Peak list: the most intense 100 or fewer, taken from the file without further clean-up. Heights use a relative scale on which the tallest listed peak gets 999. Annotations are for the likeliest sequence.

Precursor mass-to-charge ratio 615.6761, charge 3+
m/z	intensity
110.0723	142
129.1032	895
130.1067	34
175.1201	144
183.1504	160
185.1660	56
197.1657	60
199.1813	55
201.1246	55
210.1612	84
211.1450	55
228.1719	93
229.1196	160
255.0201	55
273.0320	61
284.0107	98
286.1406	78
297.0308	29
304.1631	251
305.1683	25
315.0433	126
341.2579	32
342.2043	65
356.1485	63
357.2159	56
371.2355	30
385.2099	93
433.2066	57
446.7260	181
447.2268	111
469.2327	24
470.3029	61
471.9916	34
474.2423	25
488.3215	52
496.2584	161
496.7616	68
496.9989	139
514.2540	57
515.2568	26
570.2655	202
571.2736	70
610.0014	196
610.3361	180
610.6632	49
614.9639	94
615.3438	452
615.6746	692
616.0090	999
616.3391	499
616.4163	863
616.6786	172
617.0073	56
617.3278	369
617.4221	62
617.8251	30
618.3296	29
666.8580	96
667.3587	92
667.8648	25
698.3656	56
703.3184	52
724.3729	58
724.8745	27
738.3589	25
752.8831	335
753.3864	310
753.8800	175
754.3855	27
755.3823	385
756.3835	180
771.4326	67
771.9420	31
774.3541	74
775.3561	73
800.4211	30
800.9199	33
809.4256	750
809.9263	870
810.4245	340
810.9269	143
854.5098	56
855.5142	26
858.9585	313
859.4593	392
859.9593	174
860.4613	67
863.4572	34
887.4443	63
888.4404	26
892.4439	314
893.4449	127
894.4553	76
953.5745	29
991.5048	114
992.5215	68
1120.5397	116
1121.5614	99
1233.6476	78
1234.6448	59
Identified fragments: y1 = 175.1201, y2 = 304.1631, y3 = 433.2066, y4 = 570.2655, y5 = 698.3656, y6 = 755.3823, y7 = 892.4439, y7 2+ = 446.7260, y8 = 991.5048, y8 2+ = 496.2584, y10 = 1233.6476, y10 2+ = 617.3278, y11 2+ = 666.8580, y12 2+ = 724.3729, y13 2+ = 752.8831, y14 2+ = 809.4256, y15 2+ = 858.9585, b2 = 228.1719, b3 = 341.2579, b8 = 854.5098, b9 = 953.5745, b14 2+ = 771.4326, y6-NH3 = 738.3589, y14-H2O 2+ = 800.4211, y14-NH3 2+ = 800.9199, b2-H2O = 210.1612, b2-NH3 = 211.1450, precursor-NH3 3+ = 610.0014, precursor 3+ = 615.6746, int EV-CO = 201.1246, int EV = 229.1196, int LGD = 286.1406, int VIE = 342.2043, int VLGD = 385.2099, immonium H = 110.0723, y2 M+1 = 305.1683, y7 2+ M+1 = 447.2268, y8 2+ M+1 = 496.7616, y4 M+1 = 571.2736, precursor-NH3 3+ M+1 = 610.3361, precursor 3+ M+1 = 616.0090, precursor 3+ M+2 = 616.3391, precursor 3+ M+3 = 616.6786, y10 2+ M+1 = 617.8251, y10 2+ M+2 = 618.3296, y11 2+ M+1 = 667.3587, y11 2+ M+2 = 667.8648, y12 2+ M+1 = 724.8745, y13 2+ M+1 = 753.3864, y6 M+1 = 756.3835, y14 2+ M+1 = 809.9263, y14 2+ M+2 = 810.4245, y14 2+ M+3 = 810.9269, b8 M+1 = 855.5142, y15 2+ M+1 = 859.4593, y15 2+ M+2 = 859.9593, y15 2+ M+3 = 860.4613, y7 M+1 = 893.4449, y7 M+2 = 894.4553, y10 M+1 = 1234.6448
Sequence: KVLGDVIEVHGKHEER - 99%
Calculated mass: 1843.9904 Da | Taxon: Homo sapiens | Neutral mass: 1844.006 Da | Residues whose order the peaks leave open: I7-E8

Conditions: Sampled organism(s): Homo sapiens. The technique used to fragment the peptides was HCD.